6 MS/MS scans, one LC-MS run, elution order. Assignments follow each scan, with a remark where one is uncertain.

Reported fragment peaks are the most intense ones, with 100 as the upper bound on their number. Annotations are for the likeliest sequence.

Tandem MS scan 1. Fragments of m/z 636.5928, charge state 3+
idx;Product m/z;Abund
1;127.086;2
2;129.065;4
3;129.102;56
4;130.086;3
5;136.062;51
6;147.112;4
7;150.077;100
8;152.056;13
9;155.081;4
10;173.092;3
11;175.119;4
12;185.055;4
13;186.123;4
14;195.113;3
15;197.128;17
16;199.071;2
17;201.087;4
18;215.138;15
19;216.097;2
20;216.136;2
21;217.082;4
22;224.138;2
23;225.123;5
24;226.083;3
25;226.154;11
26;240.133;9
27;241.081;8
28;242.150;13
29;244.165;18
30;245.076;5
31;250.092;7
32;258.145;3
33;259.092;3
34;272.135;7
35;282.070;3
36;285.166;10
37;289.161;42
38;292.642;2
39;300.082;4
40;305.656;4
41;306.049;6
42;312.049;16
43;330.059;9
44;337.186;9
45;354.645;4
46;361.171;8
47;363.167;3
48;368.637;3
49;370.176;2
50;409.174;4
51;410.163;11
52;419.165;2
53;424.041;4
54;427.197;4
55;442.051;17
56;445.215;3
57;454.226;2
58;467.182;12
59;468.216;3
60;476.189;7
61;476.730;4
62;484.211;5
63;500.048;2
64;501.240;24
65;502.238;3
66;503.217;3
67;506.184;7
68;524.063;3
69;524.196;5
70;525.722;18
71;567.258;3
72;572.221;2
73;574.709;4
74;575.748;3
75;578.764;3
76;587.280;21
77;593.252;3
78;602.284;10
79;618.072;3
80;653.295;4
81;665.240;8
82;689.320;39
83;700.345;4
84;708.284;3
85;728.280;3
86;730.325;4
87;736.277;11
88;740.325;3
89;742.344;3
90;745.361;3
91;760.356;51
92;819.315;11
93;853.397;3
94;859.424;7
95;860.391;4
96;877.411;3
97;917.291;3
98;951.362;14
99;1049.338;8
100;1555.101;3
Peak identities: {"y1": 175.119, "y2": 289.161, "y4": 501.240, "y5": 602.284, "y6": 689.320, "y7": 760.356, "y8": 859.424, "b2": 285.166, "b9": 1049.338, "b10++": 574.709, "y2-NH3": 272.135, "y4-NH3": 484.211, "y5-H2O++": 292.642, "y7-H2O": 742.344, "b6-H3PO4": 665.240, "b7-H3PO4": 736.277, "b7-H3PO4++": 368.637, "b8-H2O": 917.291, "b8-H3PO4++": 419.165, "b9-H3PO4": 951.362, "b9-H3PO4++": 476.189, "b10-H3PO4++": 525.722, "internal VAS-H2O": 240.133, "internal VAS": 258.145}
Putative IDs:
#1 RQS(ph)SGS(ph)ATNVASTPDNR | 45%
#2 RQSS(ph)GS(ph)ATNVASTPDNR | 35%
#3 RQS(ph)S(ph)GSATNVASTPDNR | 15%

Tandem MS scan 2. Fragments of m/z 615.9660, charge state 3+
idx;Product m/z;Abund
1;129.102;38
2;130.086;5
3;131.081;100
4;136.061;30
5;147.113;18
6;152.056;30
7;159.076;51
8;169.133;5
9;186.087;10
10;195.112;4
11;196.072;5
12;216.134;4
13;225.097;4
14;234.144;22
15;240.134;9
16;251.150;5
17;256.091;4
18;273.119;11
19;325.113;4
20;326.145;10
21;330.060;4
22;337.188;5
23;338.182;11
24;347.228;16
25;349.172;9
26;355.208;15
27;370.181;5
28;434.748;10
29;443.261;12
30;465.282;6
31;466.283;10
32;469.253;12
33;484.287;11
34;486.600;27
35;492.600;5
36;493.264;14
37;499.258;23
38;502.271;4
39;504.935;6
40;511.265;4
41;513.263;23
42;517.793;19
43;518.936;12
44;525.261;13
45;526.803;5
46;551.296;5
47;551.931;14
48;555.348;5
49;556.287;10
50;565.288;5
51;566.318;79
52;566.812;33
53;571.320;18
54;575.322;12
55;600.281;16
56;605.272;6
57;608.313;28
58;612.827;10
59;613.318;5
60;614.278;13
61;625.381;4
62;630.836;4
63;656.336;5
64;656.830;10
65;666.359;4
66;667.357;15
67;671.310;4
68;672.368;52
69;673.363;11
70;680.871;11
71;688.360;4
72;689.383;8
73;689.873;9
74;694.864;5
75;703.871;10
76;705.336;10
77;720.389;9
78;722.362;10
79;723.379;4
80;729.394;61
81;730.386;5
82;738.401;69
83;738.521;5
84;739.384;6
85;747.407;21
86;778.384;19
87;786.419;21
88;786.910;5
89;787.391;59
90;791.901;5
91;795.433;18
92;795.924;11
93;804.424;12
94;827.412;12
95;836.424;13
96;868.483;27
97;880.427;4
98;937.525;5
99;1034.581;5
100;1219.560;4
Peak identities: {"y1": 147.113, "y2": 234.144, "y3": 347.228, "y4": 484.287, "y5": 571.320, "y6": 672.368, "y8": 868.483, "y8++": 434.748, "y11": 1219.560, "y14++": 787.391, "y14+++": 525.261, "b2": 159.076, "b3": 273.119, "y1-H2O": 129.102, "y1-NH3": 130.086, "y2-H2O": 216.134, "y9-H3PO4++": 469.253, "y13-H3PO4++": 689.873, "y14-H3PO4++": 738.401, "y14-H2O++": 778.384, "b3-NH3": 256.091, "b9-H3PO4": 880.427, "a2": 131.081, "internal TSH": 326.145, "internal SHI": 338.182, "internal PTR": 355.208}
Putative IDs:
#1 SANPTRPSS(ph)PVTSHISK | 90%
#2 SANPTRPS(ph)SPVTSHISK | 5%

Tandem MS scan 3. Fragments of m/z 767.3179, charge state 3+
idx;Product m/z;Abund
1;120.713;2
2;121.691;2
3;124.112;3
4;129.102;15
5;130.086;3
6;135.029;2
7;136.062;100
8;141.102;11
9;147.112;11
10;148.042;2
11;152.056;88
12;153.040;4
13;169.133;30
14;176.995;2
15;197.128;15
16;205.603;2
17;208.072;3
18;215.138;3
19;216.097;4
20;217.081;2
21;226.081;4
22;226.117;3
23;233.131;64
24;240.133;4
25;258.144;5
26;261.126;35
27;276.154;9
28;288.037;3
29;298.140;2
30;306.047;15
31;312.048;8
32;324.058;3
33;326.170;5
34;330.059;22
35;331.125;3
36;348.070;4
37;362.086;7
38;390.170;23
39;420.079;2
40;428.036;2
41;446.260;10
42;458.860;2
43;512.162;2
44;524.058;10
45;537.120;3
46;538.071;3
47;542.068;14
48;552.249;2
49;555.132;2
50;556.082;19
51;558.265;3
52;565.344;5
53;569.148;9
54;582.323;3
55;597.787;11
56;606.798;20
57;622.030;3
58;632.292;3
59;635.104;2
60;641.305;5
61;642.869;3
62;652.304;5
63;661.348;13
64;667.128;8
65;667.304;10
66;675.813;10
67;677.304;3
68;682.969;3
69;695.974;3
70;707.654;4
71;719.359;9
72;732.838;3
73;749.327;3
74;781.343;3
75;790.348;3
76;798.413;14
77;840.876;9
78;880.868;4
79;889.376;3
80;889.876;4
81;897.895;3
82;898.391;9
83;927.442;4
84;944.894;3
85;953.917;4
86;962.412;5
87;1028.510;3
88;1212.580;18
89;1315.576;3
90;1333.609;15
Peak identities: {"y1": 147.112, "y2": 276.154, "y4": 446.260, "y6": 661.348, "y7": 798.413, "y8": 927.442, "y9": 1028.510, "y10++": 558.265, "y11": 1212.580, "y11++": 606.798, "b2": 261.126, "b3": 390.170, "y1-H2O": 129.102, "y1-NH3": 130.086, "y2-H2O": 258.144, "y11-H2O++": 597.787, "y12-H3PO4++": 641.305, "y16-H2O++": 889.876, "b2-CH4SO": 197.128, "b3-CH4SO": 326.170, "a2": 233.131, "internal NTD": 331.125}
Putative IDs:
#1 M(ox)LENTDNSS(ph)PSTEHSQGLEK | 95%

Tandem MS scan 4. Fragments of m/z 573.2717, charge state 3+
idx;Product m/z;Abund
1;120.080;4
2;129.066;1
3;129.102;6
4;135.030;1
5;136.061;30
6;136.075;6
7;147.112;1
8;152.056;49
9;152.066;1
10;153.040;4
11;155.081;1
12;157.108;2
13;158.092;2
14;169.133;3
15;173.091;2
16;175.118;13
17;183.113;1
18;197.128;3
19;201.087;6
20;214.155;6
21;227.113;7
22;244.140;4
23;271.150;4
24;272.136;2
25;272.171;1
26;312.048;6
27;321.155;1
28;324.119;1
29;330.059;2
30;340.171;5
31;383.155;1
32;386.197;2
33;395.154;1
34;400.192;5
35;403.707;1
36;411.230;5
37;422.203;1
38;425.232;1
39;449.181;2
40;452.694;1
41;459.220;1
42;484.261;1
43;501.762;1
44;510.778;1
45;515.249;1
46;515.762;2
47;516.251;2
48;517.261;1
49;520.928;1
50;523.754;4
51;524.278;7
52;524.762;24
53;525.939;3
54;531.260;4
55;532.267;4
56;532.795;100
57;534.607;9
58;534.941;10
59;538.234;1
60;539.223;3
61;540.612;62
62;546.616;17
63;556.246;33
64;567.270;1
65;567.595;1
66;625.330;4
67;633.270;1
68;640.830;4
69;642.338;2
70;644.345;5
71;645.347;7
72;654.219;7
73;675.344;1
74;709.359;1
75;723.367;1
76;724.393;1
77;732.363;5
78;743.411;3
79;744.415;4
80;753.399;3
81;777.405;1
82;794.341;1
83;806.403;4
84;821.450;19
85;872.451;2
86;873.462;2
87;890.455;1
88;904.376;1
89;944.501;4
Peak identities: {"y1": 175.118, "y5": 625.330, "y6": 724.393, "y7": 821.450, "y7++": 411.230, "y9++": 532.795, "y11++": 640.830, "b2": 271.150, "b5": 654.219, "b7++": 449.181, "y1-H2O": 157.108, "y1-NH3": 158.092, "y2-NH3": 321.155, "y3-NH3": 422.203, "y9-NH3++": 524.278, "y12-H3PO4++": 675.344, "y13-H3PO4++": 732.363, "b3-H3PO4": 340.171, "b5-H3PO4": 556.246, "b7-H3PO4++": 400.192, "b9-H2O++": 538.234, "precursor-H3PO4+++": 540.612, "precursor-H2O+++": 567.270, "precursor-NH3+++": 567.595, "internal PV-CO": 169.133, "internal PV": 197.128, "internal SR": 244.140, "immonium Y": 136.075}
Putative IDs:
#1 RNS(ph)TDSRPVSVTYR | 98%
Probable co-eluting peptide: EAAEVLQNNR (2+), giving b2 201.087, y4 531.260, y5 644.345, y6 743.411, y7 872.451

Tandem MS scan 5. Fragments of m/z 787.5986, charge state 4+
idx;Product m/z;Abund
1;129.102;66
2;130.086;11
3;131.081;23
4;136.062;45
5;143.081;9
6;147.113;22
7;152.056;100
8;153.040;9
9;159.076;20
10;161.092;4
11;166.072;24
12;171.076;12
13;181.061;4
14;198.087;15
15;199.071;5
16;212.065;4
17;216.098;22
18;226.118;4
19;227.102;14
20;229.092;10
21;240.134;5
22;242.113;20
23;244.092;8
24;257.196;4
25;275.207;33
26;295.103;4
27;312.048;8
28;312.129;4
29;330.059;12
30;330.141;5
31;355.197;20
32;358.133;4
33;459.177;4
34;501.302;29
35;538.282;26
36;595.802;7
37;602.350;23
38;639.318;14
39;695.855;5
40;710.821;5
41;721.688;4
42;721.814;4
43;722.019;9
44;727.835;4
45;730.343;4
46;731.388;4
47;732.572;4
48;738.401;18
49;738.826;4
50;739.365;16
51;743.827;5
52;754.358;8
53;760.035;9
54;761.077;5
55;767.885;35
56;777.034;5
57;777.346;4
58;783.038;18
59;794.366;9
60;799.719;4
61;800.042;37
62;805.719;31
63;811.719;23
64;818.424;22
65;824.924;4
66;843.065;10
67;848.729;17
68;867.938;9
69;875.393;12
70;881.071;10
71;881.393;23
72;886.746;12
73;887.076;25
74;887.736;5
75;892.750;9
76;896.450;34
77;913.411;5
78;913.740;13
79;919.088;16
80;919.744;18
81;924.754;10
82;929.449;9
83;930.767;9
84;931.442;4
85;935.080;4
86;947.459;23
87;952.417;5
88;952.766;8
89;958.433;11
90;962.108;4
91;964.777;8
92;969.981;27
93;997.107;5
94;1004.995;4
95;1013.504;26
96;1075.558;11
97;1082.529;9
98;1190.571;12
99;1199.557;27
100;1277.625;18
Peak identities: {"y1": 147.113, "y2": 275.207, "y4": 501.302, "y5": 602.350, "y6": 731.388, "y7": 818.424, "y8": 947.459, "y9": 1075.558, "y9++": 538.282, "y10": 1190.571, "y10++": 595.802, "y11": 1277.625, "y11++": 639.318, "y12++": 695.855, "y13++": 739.365, "y14++": 767.885, "y16++": 867.938, "y17++": 896.450, "y18++": 969.981, "y19++": 1013.504, "y20+++": 721.688, "y27+++": 997.107, "b2": 159.076, "y1-H2O": 129.102, "y1-NH3": 130.086, "y2-H2O": 257.196, "y8-H2O": 929.449, "y19-NH3++": 1004.995, "b3-H2O": 242.113, "a2": 131.081, "internal TNN-H2O": 312.129, "internal TNN": 330.141, "internal PEK": 355.197, "internal NNE": 358.133, "y20+++ isotope": 722.019}
Putative IDs:
#1 ASTNNES(ph)SNHSFGSLGSLSDKESETPEKK | 45%
#2 ASTNNESS(ph)NHSFGSLGSLSDKESETPEKK | 25%
#3 AST(ph)NNESSNHSFGSLGSLSDKESETPEKK | 20%

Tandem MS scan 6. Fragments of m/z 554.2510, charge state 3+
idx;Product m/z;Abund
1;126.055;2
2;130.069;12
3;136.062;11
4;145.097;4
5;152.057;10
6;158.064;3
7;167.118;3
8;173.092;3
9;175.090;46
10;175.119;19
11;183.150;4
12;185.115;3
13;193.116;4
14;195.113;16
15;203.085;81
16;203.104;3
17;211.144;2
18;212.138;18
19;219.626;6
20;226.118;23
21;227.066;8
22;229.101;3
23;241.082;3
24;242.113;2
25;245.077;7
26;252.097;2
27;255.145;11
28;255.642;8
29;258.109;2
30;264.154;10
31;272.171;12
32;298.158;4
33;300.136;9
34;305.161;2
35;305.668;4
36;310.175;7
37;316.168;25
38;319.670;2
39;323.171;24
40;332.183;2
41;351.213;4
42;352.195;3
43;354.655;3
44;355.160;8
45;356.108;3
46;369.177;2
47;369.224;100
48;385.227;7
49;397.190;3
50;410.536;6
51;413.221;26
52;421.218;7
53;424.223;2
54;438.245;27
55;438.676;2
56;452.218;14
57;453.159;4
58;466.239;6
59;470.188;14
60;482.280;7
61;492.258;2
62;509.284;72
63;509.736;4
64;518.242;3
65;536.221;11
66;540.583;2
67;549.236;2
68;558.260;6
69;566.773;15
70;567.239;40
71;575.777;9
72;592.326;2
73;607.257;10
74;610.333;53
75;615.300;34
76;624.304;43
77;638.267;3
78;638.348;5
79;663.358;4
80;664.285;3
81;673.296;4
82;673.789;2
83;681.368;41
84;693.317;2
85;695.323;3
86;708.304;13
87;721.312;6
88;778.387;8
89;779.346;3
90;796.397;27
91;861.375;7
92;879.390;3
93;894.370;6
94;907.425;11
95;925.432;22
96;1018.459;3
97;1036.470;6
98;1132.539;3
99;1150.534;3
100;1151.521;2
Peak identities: {"y1": 175.119, "y2": 272.171, "y3": 369.224, "y3++": 185.115, "y4": 536.221, "y5": 607.257, "y6": 708.304, "y6++": 354.655, "y7": 779.346, "y8": 894.370, "y12++": 673.296, "b2": 203.085, "b3": 316.168, "b4": 413.221, "y2-NH3": 255.145, "y3-H2O": 351.213, "y3-NH3": 352.195, "y4-H3PO4": 438.245, "y4-H3PO4++": 219.626, "y5-H3PO4": 509.284, "y6-H3PO4": 610.333, "y6-H3PO4++": 305.668, "y7-H3PO4": 681.368, "y8-H3PO4": 796.397, "y9-H3PO4": 925.432, "y10-H2O++": 567.239, "y11-H3PO4": 1150.534, "y11-H3PO4++": 575.777, "y12-H3PO4++": 624.304, "y12-H2O++": 664.285, "y13-NH3++": 721.312, "b3-H2O": 298.158, "b5-H2O": 492.258, "b10-H2O": 1036.470, "a2": 175.090, "a4": 385.227, "internal AT-CO": 145.097, "internal PP-CO": 167.118, "internal AT": 173.092, "internal LP-CO": 183.150, "internal PP": 195.113, "internal LP": 211.144, "internal PQ": 226.118, "internal ED-H2O": 227.066, "internal ED": 245.077, "internal QE": 258.109, "internal PPQ": 323.171, "internal PQE": 355.160, "internal PQED": 470.188}
Putative IDs:
#1 MALPPQEDATAS(ph)PPR | 99%

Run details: Sample organism: Homo sapiens. Recorded for this sample: material: cancer cell line. The sample was digested using trypsin. Fragmentation was carried out by HCD, with Q Exactive Plus as the instrument.